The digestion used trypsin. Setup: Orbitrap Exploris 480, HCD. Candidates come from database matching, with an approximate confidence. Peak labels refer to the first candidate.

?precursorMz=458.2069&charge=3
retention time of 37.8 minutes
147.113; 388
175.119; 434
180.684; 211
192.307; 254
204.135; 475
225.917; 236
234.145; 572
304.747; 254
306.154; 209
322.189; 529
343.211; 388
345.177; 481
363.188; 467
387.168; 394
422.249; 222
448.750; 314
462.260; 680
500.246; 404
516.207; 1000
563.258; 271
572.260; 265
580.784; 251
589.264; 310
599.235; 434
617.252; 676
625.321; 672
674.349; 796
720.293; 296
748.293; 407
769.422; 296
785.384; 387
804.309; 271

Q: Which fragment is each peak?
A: y1 147.113, y2 234.145, y3-H2O 345.177, y3 363.188, b3 387.168, y4 462.260, b4 516.207, b5-H2O 599.235, b5 617.252, y5 625.321, b6 748.293

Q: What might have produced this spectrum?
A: RDDETMYVESK (confident, 99%)